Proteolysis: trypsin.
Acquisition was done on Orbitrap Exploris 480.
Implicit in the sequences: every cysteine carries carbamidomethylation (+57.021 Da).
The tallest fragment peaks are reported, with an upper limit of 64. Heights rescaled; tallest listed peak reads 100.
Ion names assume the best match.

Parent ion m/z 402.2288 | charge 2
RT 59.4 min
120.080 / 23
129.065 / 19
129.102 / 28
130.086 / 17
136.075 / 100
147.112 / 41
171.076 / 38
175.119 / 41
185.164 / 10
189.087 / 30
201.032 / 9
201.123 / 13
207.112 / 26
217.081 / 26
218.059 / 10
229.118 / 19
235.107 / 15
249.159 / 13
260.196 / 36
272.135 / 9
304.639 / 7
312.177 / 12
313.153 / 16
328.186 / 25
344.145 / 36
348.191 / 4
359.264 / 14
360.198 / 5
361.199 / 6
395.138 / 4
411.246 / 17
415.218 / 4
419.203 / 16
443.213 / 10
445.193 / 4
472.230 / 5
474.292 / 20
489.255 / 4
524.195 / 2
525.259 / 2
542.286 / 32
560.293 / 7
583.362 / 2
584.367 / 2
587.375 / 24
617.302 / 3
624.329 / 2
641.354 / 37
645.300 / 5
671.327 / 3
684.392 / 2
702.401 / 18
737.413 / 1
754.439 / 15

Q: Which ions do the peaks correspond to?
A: 129.10 y1-H2O, 130.09 y1-NH3, 147.11 y1, 189.09 a2, 217.08 b2, 260.20 y2, 328.19 LDV internal, 344.15 DLD internal, 359.26 y3, 443.21 DLDV internal, 445.19 b4, 474.29 y4, 587.38 y5, 684.39 y6-H2O, 702.40 y6

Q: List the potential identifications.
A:
- TDLDVLK, probability 99%